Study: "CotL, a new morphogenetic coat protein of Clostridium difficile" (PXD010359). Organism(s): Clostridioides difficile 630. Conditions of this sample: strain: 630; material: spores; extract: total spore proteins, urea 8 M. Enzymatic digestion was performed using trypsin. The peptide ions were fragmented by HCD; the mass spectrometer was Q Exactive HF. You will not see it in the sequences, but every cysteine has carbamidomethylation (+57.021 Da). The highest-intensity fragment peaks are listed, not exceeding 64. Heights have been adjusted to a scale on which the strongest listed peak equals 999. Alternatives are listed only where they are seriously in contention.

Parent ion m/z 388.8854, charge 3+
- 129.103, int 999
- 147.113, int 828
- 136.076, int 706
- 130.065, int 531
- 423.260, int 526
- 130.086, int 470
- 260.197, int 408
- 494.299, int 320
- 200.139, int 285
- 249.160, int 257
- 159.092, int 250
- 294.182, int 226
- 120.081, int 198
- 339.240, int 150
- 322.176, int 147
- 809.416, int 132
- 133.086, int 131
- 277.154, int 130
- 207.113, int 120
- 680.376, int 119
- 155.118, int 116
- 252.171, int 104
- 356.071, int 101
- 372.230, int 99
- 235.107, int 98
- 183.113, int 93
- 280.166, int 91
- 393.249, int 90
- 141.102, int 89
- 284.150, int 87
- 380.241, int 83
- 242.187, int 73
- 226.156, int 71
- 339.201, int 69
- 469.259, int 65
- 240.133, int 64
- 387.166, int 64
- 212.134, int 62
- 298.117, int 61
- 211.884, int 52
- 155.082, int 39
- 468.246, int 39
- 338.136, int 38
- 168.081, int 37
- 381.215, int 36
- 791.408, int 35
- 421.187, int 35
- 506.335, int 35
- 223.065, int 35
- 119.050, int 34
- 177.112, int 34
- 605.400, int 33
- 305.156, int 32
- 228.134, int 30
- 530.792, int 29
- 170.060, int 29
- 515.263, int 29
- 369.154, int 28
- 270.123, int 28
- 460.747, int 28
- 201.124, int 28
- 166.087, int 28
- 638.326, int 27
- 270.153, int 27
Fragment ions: y(1)-H2O (129.103); y(1)-NH3 (130.086); immonium Y (136.076); y(1) (147.113); immonium W (159.092); a(2) (200.139); internal-AY-CO (207.113); y(3)(2+) (212.134); b(2) (228.134); internal-AY (235.107); y(2)-H2O (242.187); internal-YL-CO (249.160); y(2) (260.197); internal-YL (277.154); b(3)-NH3 (339.201); internal-EWA-H2O (369.154); internal-EWA (387.166); internal-WAY (421.187); y(3) (423.260); y(7)-NH3(2+) (460.747); b(4)-NH3 (468.246); y(7)(2+) (469.259); y(4) (494.299); internal-KEWA (515.263); y(5) (680.376); y(6)-H2O (791.408); y(6) (809.416)
Interpretation: NIKEWAYLK, probability 99%
Mods: none | Chemical formula: C56H85N13O14 | Calculated mass: 1163.6339 Da | Mass error: +0.4 ppm | Matched intensity: 66% | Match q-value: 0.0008 | Protein: Ribonuclease J (rnj, Q18BF6) | Location: 522-530 | Neutral mass: 1163.634 Da